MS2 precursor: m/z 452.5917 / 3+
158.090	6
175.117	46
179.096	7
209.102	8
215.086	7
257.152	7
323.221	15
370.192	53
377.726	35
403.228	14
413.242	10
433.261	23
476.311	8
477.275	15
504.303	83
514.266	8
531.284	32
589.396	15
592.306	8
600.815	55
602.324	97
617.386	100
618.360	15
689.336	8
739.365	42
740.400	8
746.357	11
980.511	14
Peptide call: (+304.21)-AGALHAQVER (confidence 99%)
Modified residues: a TMTpro tag on the N-terminus
Formula: C52[13C]7H99N17[15N]2O17
Error: -8.0 ppm
Backbone bonds with an ion: 8 of 9
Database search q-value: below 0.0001
Source protein: Myb-binding protein 1A (MYBBP1A, Q9BQG0)
Order taken from the database: V8-E9
Assignments: y1-NH3 = 158.09; y1 = 175.12; int. HA = 209.10; y6++ = 370.19; b5++ = 377.73; y3 = 403.23; b6++ = 413.24; b2 = 433.26; a3 = 476.31; b7++ = 477.28; b3 = 504.30; y4-NH3 = 514.27; y4 = 531.28; a4 = 589.40; y5 = 602.32; b4 = 617.39; y6 = 739.37; y9 = 980.51

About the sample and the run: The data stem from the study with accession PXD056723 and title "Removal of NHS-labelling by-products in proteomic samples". Organisms in this study: Homo sapiens and Bos taurus. The sample: strain: Expi293; material: cell line tryptic peptides; treatment: Tris quench. Proteins were proteolysed with trypsin. The measurements used Orbitrap Ascend as the mass spectrometer and HCD for fragmentation.